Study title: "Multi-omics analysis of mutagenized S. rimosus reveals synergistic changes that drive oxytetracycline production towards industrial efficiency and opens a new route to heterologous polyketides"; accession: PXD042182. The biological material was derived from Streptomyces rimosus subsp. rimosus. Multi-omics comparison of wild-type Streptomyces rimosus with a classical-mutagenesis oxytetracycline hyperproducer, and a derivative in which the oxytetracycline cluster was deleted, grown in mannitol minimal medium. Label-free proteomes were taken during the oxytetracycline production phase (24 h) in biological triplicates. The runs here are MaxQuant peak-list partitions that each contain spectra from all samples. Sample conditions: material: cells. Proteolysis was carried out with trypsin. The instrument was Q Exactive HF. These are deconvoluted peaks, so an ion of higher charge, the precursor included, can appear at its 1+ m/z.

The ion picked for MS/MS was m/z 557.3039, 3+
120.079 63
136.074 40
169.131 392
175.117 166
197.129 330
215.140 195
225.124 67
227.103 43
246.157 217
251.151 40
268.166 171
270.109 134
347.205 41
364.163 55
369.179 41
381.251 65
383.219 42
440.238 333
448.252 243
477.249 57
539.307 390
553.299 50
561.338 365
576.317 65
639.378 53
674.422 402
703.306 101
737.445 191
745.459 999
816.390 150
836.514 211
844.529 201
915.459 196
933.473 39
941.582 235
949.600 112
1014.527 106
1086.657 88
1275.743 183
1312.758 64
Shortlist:
1. ELDPEHLVVVVGHAR: 99%
Elemental formula: C74H120N22O22; Theoretical neutral mass: 1668.8948 Da; Precursor error: -2.9 ppm; Cleavages seen: 10 of 14; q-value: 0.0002; Source protein: Bifunctional protein GlmU (glmU, A0ABY3ZA39); Protein positions: 46-60; Neutral mass: 1668.890 Da; Residues whose order the peaks leave open: E1-D3, P4-E5
Peak identities:
mz,ion
175.12,y1
215.14,a2
225.12,b2-H2O
246.16,y2
364.16,internal PEH
383.22,y3
440.24,y4
477.25,internal PEHL
539.31,y5
576.32,internal PEHLV
703.31,b6-H2O
737.45,y7
816.39,b7-H2O
836.51,y8
915.46,b8-H2O
933.47,b8
949.60,y9
1014.53,b9-H2O
1086.66,y10
1312.76,y12